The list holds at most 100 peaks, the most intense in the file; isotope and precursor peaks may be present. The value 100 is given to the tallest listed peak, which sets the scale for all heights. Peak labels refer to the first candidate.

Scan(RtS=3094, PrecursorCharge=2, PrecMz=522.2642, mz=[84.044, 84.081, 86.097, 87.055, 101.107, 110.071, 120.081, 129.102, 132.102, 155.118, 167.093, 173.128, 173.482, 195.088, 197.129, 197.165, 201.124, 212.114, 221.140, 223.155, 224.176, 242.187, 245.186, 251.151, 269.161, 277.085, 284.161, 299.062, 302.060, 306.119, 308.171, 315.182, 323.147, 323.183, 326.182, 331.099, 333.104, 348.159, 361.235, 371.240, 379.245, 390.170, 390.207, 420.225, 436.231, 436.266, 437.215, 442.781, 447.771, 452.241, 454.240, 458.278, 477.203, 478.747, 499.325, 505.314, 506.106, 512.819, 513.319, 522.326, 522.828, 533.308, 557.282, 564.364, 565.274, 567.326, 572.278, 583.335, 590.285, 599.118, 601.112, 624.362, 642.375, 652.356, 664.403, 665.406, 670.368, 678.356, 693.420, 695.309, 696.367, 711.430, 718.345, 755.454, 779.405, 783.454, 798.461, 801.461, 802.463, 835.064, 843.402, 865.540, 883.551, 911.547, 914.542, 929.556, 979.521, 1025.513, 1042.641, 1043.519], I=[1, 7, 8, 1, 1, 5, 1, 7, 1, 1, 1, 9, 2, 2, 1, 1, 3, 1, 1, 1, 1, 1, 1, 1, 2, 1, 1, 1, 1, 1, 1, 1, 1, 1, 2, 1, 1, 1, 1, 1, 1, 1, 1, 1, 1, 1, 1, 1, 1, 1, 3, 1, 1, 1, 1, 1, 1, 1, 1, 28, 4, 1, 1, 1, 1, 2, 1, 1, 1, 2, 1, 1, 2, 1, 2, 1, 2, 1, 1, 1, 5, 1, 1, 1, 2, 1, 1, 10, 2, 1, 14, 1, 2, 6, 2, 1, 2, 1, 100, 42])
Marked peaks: 84.044: imm E-H2O, 86.097: imm L/I, 110.071: imm H, 132.102: y1, 173.128: a2, 201.124: b2, 251.151: y2-H2O, 269.161: y2, 284.161: b3-CH4SO, 308.171: y3-H2O, 323.147: int. QGH, 326.182: y3, 348.159: b3, 390.170: int. LM(+15.99)E, 436.231: y4-H2O, 437.215: y4-NH3, 454.240: y4, 477.203: b4, 478.747: y8++, 567.326: y5, 572.278: b5-H2O, 590.285: b5, 678.356: y6-H2O, 696.367: y6, 718.345: b6, 779.405: y7-CH4SO, 843.402: y7, 1043.519: p
First choice: SLM(+15.99)ELQGHI - confident, 99%
Formula: C44H74N12O15S; Calculated monoisotopic mass: 1042.5117 Da; Mass error: +2.0 ppm; Share of listed intensity explained: 33%; Bonds covered: 8 of 8; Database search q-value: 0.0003; Observed mass: 1042.514 Da; Residues the ladder does not order: none
Apparently also in the isolation window: KLHGKFSLI, charge 2, m/z 521.82; its peaks: 242.187: b2, 245.186: y2, 379.245: b3, 436.266: b4, 564.364: b5, 664.403: y6, 711.430: b6, 798.461: b7, 801.461: y7, 911.547: b8, 914.542: y8

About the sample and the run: The sample material stems from Homo sapiens. The sample: run type: fraction series; strain: SK-N-MC expressing HLA-A*02:01; material: cells; health: Ewing sarcoma; treatment: untreated; extract: HLA class I peptides (bb7.2 immunoprecipitation); fraction: 3. The spectra come from peptides that were not subjected to protease digestion. The data come from Orbitrap Fusion.